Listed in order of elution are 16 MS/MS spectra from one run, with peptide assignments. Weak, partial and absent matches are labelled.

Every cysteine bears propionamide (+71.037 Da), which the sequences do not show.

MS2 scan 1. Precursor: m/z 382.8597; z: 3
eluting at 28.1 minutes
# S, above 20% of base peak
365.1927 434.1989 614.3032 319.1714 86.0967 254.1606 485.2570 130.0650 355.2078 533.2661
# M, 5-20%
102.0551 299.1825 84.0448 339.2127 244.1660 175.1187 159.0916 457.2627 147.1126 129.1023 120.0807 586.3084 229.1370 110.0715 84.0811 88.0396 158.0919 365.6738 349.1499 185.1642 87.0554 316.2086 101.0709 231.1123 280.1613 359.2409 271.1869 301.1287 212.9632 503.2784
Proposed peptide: RAAWEVDSGR
Confidence: firm
Species: Bos taurus; Cleavage: one end was not made by the enzyme
Peak annotations:
84.0448  Imm-E-H2O
88.0396  Imm-D
102.0551  Imm-E
158.0919  y1-NH3
159.0916  Imm-W
175.1187  y1
271.1869  a3
299.1825  b3
319.1714  y3
434.1989  y4
457.2627  a4
485.2570  b4
533.2661  y5
586.3084  a5
614.3032  b5

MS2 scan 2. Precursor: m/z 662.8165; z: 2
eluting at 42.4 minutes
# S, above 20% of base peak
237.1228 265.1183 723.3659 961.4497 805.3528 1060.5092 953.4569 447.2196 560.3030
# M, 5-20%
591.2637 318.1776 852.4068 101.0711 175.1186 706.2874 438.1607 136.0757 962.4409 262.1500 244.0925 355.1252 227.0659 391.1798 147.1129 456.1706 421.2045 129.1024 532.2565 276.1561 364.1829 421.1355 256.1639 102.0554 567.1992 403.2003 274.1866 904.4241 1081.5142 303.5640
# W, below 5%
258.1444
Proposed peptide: TYVGVVDGE(+14.02)DEK
Confidence: good
Species: Bos taurus
Peak annotations:
102.0554  Imm-E
129.1024  y1-H2O
136.0757  Imm-Y
147.1129  y1
237.1228  a2
256.1639  internal VGV
258.1444  y2-H2O
265.1183  b2
276.1561  y2
364.1829  b3
391.1798  y3
403.2003  b4-H2O
421.2045  b4
591.2637  y5
706.2874  y6
805.3528  y7
904.4241  y8
961.4497  y9
1060.5092  y10

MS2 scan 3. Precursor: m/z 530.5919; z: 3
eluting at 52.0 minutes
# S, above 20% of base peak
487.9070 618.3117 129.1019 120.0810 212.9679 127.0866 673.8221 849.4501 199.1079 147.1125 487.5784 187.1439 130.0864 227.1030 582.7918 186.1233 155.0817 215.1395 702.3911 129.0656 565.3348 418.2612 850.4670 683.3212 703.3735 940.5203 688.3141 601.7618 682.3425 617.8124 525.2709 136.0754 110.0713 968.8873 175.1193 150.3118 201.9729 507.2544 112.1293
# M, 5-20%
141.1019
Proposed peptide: AGPEADAQ(+0.98)FHFTGIK
Confidence: good
Peak annotations:
110.0713  Imm-H
120.0810  Imm-F
129.0656  b2
129.1019  y1-H2O
130.0864  y1-NH3
147.1125  y1
418.2612  y4
487.9070  y13^3
525.2709  y9^2
565.3348  y5
582.7918  y10^2
618.3117  y11^2
673.8221  y12-H2O^2
702.3911  y6
849.4501  y7

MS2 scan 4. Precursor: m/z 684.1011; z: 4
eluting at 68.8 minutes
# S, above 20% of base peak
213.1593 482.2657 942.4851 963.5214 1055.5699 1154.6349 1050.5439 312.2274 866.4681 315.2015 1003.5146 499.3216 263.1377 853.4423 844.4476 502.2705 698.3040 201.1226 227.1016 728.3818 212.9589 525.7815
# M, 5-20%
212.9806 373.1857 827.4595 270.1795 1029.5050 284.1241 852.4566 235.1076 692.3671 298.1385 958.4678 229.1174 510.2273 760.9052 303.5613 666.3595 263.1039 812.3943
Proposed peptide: FGVSVGPEGQAPEAGLSVSPPELSVGHK at M+1
Confidence: tentative
Peak annotations:
284.1241  internal GPE
298.1385  internal APE
373.1857  b4-H2O
482.2657  y9^2
525.7815  y10^2
666.3595  y13-H2O^2
812.3943  b9-H2O
852.4566  y17^2
866.4681  y8
958.4678  b10
963.5214  y9
1029.5050  b11
1050.5439  y10

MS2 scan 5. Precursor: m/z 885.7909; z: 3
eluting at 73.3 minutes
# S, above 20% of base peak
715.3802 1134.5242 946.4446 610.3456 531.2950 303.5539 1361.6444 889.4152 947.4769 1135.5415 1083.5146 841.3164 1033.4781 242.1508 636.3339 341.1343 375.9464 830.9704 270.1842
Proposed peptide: AQSPILSPEGTVIGAVTSGCPSPCLK at M+1
Confidence: good
Species: Bos taurus
Peak annotations:
242.1508  internal IGA
531.2950  y4
610.3456  b6
715.3802  y6
889.4152  y7
946.4446  y8
1033.4781  y9
1134.5242  y10
1361.6444  y13

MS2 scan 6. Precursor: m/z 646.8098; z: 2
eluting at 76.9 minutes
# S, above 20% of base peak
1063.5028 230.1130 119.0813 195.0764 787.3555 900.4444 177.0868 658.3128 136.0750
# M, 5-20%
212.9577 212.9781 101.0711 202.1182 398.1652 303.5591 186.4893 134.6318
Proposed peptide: not identified

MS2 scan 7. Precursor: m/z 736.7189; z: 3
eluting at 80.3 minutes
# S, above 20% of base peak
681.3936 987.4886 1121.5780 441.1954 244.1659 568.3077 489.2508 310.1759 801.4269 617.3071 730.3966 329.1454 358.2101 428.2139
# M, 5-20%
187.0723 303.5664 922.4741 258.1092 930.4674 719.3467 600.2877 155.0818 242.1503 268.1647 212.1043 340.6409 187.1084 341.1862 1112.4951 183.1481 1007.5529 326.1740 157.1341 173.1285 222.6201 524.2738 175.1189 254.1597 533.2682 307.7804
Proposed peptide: IPGSVNIPLDDVGEALQMNPK at M+1
Confidence: firm
Peak annotations:
155.0818  internal PG
183.1481  a2
187.0723  internal GE
187.1084  internal SV
212.1043  internal NP
242.1503  internal LQ
244.1659  y2
258.1092  internal GEA
268.1647  b3
341.1862  y3-NH3
358.2101  y3
441.1954  internal PLDD
489.2508  y4
568.3077  b6
600.2877  y5-NH3
617.3071  y5
681.3936  b7
730.3966  y6
801.4269  y7
930.4674  y8
987.4886  y9
1121.5780  b11

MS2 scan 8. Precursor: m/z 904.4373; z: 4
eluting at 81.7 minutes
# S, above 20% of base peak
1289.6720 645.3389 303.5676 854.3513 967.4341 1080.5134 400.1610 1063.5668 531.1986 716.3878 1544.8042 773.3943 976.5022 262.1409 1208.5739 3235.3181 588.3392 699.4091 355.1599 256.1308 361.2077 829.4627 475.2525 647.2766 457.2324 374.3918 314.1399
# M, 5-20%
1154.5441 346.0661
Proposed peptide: DHFMPPELLQSQSDTLETPSAPESFIQINVDK at M+1
Confidence: fair
Next best: DHFMPPELLQSQ(+0.98)SDTLETPSAPESFIQINVDK, speculative
A deamidated peptide is hard to tell from a heavier isotope of the unmodified one.
Species: Bos taurus
Peak annotations under the best match:
256.1308  internal PSA
262.1409  y2
361.2077  y3
400.1610  b3
457.2324  y4-H2O
475.2525  y4
531.1986  b4
588.3392  y5
645.3389  y11^2
716.3878  y6
829.4627  y7
854.3513  b7
967.4341  b8
1063.5668  y9
1080.5134  b9
1154.5441  b21-NH3^2
1208.5739  b10
1289.6720  y11
1544.8042  y14

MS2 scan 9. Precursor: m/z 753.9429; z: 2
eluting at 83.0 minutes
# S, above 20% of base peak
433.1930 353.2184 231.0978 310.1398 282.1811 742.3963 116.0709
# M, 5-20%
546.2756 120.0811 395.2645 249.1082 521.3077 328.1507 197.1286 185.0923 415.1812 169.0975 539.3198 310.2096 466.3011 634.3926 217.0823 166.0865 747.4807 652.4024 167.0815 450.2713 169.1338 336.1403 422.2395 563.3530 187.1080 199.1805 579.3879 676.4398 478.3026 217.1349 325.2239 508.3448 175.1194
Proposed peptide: LLPALASVPVLPSE(+14.02)S
Confidence: good
Species: Bos taurus
Peak annotations:
167.0815  internal PS-H2O
169.0975  internal PA
169.1338  internal VP-CO
185.0923  internal PS
187.1080  internal SV
197.1286  internal VP
199.1805  a2
231.0978  y2-H2O
249.1082  y2
282.1811  internal LPA
310.1398  internal PSE(+14.02)-H2O
310.2096  internal PVL
328.1507  internal PSE(+14.02)
336.1403  y3
353.2184  internal PALA
395.2645  b4
415.1812  y4-H2O
433.1930  y4
508.3448  b5
539.3198  internal PALASV
546.2756  y5
579.3879  b6
742.3963  y7
747.4807  b8-H2O

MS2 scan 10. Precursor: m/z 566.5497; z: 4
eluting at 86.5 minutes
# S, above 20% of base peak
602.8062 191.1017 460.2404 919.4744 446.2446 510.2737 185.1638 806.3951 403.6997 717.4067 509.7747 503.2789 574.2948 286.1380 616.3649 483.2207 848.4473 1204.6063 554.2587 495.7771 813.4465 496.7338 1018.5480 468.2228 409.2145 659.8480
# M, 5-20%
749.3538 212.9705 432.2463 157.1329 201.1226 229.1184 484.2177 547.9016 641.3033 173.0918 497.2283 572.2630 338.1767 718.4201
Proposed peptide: unknown

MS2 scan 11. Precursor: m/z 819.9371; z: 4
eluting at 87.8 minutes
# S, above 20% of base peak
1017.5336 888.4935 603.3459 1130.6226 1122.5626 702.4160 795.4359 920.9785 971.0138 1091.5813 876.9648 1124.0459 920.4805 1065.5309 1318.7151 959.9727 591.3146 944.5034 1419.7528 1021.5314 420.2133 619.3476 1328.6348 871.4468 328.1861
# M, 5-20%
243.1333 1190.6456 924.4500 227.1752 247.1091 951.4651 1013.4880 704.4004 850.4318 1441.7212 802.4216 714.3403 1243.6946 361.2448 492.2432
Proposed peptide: YTLNVLSDLGEGEKVNDAIIIEWVNQTLK at M+2
Confidence: good
Species: Bos taurus
Peak annotations:
227.1752  internal II
243.1333  internal IE
247.1091  b2-H2O
361.2448  y3
492.2432  b4
591.3146  b5
603.3459  y5
702.4160  y6
704.4004  b6
888.4935  y7
924.4500  b17^2
951.4651  b18-NH3^2
959.9727  b18^2
1017.5336  y8
1091.5813  y19-NH3^2
1130.6226  y9
1243.6946  y10

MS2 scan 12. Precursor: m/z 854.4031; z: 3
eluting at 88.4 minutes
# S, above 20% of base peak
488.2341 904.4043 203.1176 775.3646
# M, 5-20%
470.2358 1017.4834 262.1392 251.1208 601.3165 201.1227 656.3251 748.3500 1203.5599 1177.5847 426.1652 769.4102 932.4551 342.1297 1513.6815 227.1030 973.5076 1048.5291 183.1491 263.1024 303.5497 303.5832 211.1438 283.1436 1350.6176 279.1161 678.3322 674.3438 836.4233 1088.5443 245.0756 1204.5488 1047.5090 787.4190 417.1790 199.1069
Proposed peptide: FMPIMQWLYFDALECLPEDK at M+1
Confidence: firm
Species: Bos taurus
Peak annotations:
183.1491  internal PI-CO
199.1069  internal PE-CO
211.1438  internal PI
227.1030  internal PE
245.0756  internal ED
251.1208  a2
262.1392  y2
263.1024  internal FD
279.1161  b2
342.1297  internal PED
417.1790  internal LEC
426.1652  internal YFD
488.2341  y4
601.3165  y5
656.3251  internal PIMQW
748.3500  b6
775.3646  y6
904.4043  y7
1017.4834  y8
1047.5090  b8
1203.5599  y10
1350.6176  y11
1513.6815  y12

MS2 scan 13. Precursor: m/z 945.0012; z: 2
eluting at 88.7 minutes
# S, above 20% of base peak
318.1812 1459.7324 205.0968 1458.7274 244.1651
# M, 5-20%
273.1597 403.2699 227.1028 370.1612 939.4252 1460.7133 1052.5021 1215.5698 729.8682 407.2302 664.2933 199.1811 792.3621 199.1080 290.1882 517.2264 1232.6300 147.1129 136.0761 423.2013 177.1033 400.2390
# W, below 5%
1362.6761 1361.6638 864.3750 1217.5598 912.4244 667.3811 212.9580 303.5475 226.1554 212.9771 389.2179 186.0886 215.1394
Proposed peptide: FGLIPEE(+14.02)FFQFLYPK
Confidence: tentative
Next best: FGLLPEE(+14.02)FFQFLYPK, tentative
I/L variants: identical fragment masses.
Peak annotations under the best match:
136.0761  Imm-Y
147.1129  y1
177.1033  a2
199.1080  internal PE-CO
205.0968  b2
226.1554  y2-H2O
227.1028  internal PE
244.1651  y2
290.1882  a3
318.1812  b3
370.1612  internal PEE(+14.02)
389.2179  y3-H2O
407.2302  y3
423.2013  internal FFQ
517.2264  internal PEE(+14.02)F
664.2933  internal PEE(+14.02)FF
667.3811  y5
729.8682  y11^2
1232.6300  y9
1361.6638  y10
1362.6761  y10 iso1
1458.7274  y11
1459.7324  y11 iso1

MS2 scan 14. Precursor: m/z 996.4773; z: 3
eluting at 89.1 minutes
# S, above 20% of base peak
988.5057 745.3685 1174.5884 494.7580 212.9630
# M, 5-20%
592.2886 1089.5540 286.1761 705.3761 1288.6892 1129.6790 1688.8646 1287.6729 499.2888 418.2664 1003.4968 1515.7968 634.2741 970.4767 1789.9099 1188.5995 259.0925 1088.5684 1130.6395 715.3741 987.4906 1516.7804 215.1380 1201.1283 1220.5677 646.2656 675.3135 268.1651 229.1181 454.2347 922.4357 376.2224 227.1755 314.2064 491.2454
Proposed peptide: AQSLVSQ(+0.98)FWETYEELWPWLTDTQK at M+1
Confidence: fair
Next best: AQSLVSQFWETYEELWPWLTDTQK at M+2, speculative; AQ(+0.98)SLVSQFWETYEELWPWLTDTQK at M+1, speculative
A deamidated peptide is hard to tell from a heavier isotope of the unmodified one.
Species: Bos taurus
Peak annotations under the best match:
376.2224  y3
491.2454  y4
494.7580  y8^2
499.2888  b5
592.2886  y5
705.3761  y6
988.5057  y8
1174.5884  y9
1287.6729  y10

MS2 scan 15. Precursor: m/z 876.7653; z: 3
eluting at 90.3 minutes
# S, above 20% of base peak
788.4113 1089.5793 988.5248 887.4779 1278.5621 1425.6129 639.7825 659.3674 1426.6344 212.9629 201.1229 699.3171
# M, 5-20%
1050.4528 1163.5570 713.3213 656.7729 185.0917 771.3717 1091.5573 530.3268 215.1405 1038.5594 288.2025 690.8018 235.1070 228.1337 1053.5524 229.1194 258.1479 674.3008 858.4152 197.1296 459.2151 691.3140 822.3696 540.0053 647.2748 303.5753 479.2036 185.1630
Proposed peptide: LGSTEYHDFLDFLTTVEEELIR at M+1
Confidence: firm
Species: Bos taurus
Peak annotations:
197.1296  internal LT-H2O
201.1229  internal TV
215.1405  internal LT
229.1194  internal LD
258.1479  b3
288.2025  y2
530.3268  y4
639.7825  b11^2
659.3674  y5
713.3213  b12^2
788.4113  y6
887.4779  y7
988.5248  y8
1050.4528  b9
1089.5793  y9
1278.5621  b11
1425.6129  b12

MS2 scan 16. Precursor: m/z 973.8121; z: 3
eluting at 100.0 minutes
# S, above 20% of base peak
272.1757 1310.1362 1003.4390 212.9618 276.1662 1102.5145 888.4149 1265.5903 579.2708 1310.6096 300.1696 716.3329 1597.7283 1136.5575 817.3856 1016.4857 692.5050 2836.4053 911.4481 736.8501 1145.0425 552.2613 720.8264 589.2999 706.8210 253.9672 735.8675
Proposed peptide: WLAEETGVHIIAGAGFYVDATHSSETR at M+2
Confidence: firm
Species: Bos taurus
Peak annotations:
272.1757  a2
276.1662  y2
300.1696  b2
579.2708  y5
706.8210  y12^2
716.3329  y6
817.3856  y7
888.4149  y8
1003.4390  y9
1016.4857  y19^2
1102.5145  y10
1136.5575  b10
1265.5903  y11
1597.7283  y15

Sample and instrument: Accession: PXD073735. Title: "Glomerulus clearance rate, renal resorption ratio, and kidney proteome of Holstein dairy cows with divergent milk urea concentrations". The sample under study is from Bos taurus. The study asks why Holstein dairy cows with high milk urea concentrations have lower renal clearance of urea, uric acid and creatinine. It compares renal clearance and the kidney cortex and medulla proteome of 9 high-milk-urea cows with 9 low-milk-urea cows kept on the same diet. Experimental condition: strain: German Holstein; material: kidney cortex and medulla; medium: total mixed ration, 15% crude protein. The protease used was trypsin. The instrument used was Q Exactive HF.